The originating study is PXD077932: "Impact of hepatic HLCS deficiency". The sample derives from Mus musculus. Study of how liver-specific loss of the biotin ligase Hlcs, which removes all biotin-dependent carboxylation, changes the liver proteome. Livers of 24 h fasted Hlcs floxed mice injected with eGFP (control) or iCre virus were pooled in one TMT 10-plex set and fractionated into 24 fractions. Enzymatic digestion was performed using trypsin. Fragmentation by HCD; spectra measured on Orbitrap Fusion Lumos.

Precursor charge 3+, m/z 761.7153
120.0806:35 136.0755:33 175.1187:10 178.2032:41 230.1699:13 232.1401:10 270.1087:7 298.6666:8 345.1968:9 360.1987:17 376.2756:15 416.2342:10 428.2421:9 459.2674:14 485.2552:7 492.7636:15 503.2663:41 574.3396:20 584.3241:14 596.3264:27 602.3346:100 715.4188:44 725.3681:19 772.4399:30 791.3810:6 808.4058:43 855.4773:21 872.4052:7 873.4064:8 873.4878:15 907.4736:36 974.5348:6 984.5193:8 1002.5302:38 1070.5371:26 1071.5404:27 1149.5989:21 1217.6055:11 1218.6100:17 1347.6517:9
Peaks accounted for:
- 175.1187: y1
- 232.1401: y2
- 360.1987: y3
- 459.2674: y4
- 596.3264: y5
- 298.6666: y5^2
- 725.3681: y6
- 872.4052: y7
- 345.1968: b1
- 416.2342: b2
- 503.2663: b3
- 602.3346: b4
- 715.4188: b5
- 772.4399: b6
- 873.4878: b7
- 1002.5302: b8
- 1149.5989: b9
- 808.4058: y7-CH4SO
- 907.4736: y8-CH4SO
- 1070.5371: y9-CH4SO
- 1217.6055: y10-CH4SO
- 485.2552: b3-H2O
- 584.3241: b4-H2O
- 855.4773: b7-H2O
- 984.5193: b8-H2O
- 574.3396: a4
- 974.5348: a8
- 120.0806: imm F
- 136.0755: imm Y
- 230.1699: intact tag
- 1071.5404: y9-CH4SO 13C
- 1218.6100: y10-CH4SO 13C
Call: (+229.16)-DASVIGTEFYVM(+15.99)EHVQGR
ID confidence: 99%
Modified residues: a TMT 6/10/11-plex tag on the N-terminus and oxidation on M12; Calculated mass: 2282.1204 Da; Matched intensity: 87%; Organism: Mus musculus; Residues whose order the peaks leave open: Y10-V11